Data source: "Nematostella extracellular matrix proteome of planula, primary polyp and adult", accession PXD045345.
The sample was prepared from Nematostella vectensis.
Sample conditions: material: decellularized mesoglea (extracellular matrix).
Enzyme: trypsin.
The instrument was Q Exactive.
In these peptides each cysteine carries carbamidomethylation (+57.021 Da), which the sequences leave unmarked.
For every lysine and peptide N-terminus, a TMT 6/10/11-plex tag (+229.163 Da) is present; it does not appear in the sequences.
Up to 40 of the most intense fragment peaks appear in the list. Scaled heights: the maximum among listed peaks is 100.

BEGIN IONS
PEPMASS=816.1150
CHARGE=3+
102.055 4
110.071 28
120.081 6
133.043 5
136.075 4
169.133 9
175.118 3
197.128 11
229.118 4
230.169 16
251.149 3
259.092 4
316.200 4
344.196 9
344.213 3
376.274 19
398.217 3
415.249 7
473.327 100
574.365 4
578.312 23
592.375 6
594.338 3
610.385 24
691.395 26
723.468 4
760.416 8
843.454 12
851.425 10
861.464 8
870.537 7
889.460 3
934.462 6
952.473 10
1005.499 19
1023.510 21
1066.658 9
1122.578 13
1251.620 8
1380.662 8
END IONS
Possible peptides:
#1 NAYICTAVEEPVFIHPK | confident
Modifications: only the fixed ones
Precursor mass error: +4.1 ppm
Intensity explained: 91%
Source protein: RNA helicase (NEMVEDRAFT_v1g189778, A7SGZ9)
Location: 922-938
Neutral mass: 2445.323 Da
Order taken from the database: P11-V12
Matched peaks: imm E at 102.055, imm H at 110.071, imm F at 120.081, imm C(cam) at 133.043, imm Y at 136.075, internal PV-CO at 169.133, internal PV at 197.128, internal VE at 229.118, intact tag at 230.169, internal IH at 251.149, internal EE at 259.092, internal PVF at 344.196, b1 at 344.213, y1 at 376.274, internal FIH at 398.217, b2 at 415.249, y2 at 473.327, b3 at 578.312, y3-H2O at 592.375, internal PVFIH at 594.338, y3 at 610.385, b4 at 691.395, y4 at 723.468, b5 at 851.425, y5 at 870.537, b6-H2O at 934.462, b6 at 952.473, b7-H2O at 1005.499, b7 at 1023.510, y7 at 1066.658, b8 at 1122.578, b9 at 1251.620, b10 at 1380.662